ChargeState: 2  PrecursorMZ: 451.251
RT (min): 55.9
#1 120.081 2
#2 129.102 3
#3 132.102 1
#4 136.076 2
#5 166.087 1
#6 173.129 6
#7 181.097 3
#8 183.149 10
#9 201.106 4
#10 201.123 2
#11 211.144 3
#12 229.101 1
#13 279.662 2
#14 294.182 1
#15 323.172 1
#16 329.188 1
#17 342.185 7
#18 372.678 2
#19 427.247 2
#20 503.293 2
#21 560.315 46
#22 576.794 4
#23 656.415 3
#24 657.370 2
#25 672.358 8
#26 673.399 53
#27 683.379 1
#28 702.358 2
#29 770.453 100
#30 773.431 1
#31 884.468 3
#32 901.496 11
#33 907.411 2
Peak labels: y1 = 132.10, y5 = 503.29, y6 = 560.32, y7 = 673.40, y8 = 770.45, b2 = 229.10, b3 = 342.19, y2-H2O = 201.12, a2 = 201.11, prec = 901.50, int(PL-CO) = 183.15, int(PL) = 211.14
Peptide candidates: {"MPLGGRASL": "99%"}
Modifications: none
Theoretical neutral mass: 900.4851 Da
Share of listed intensity explained: 83%
Bond coverage: 5 of 8
Protein match: IQ domain-containing protein E (IQCE, Q6IPM2)
Location: 66-74
Protein's organism: Homo sapiens
Observed mass: 900.487 Da
Order taken from the database: G5-S8

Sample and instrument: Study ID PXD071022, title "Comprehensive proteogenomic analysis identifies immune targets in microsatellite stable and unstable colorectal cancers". Species: Homo sapiens. The sample: material: primary tumor tissue (colon); clinical group: colorectal adenocarcinoma; extract: HLA class I peptides (W6/32 immunoprecipitation). These peptides were analyzed without prior protease digestion. Spectra were acquired on Orbitrap Ascend.